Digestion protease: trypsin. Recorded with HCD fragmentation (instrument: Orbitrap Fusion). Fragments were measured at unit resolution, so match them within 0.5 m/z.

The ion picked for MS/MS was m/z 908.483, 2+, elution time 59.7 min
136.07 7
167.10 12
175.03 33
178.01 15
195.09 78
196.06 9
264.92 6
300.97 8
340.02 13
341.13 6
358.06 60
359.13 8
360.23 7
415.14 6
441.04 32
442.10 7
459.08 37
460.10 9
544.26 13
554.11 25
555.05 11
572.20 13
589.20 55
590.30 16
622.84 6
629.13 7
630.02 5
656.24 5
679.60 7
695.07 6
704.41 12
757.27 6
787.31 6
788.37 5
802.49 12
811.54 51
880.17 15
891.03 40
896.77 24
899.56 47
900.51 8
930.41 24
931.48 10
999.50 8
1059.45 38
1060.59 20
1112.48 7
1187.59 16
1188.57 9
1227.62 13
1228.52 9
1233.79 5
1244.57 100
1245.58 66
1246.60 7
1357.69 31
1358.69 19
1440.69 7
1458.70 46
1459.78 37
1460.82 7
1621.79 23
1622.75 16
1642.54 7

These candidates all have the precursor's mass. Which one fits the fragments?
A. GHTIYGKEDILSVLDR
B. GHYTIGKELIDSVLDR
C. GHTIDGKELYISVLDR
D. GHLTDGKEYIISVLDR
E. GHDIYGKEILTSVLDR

Choice B (GHYTIGKELIDSVLDR). How many b and y ions does each candidate match? 16 for A, 23 for B, 9 for C, 9 for D and 9 for E.

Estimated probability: 0.99
Ion assignments: 136.07: immonium Y | 167.10: a2 | 175.03: y1 | 178.01: b2-17 | 195.09: b2 | 340.02: b3-18 | 358.06: b3 | 359.13: b3 M+1 | 441.04: b4-18 | 459.08: b4 | 460.10: b4 M+1 | 544.26: a5 | 554.11: b5-18 | 555.05: b5-18 M+1 | 572.20: b5 | 589.20: y5 | 590.30: y5 M+1 | 622.84: y11^2 | 629.13: b6 | 704.41: y6 | 757.27: b7 | 802.49: y14-18^2 | 811.54: y14^2 | 880.17: y15^2 | 899.56: prec-18^2 | 930.41: y8 | 931.48: y8 M+1 | 999.50: b9 | 1059.45: y9 | 1060.59: y9 M+1 | 1112.48: b10 | 1187.59: y10 | 1188.57: y10 M+1 | 1227.62: b11 | 1228.52: b11 M+1 | 1244.57: y11 | 1245.58: y11 M+1 | 1357.69: y12 | 1358.69: y12 M+1 | 1440.69: y13-18 | 1458.70: y13 | 1459.78: y13 M+1 | 1621.79: y14 | 1622.75: y14 M+1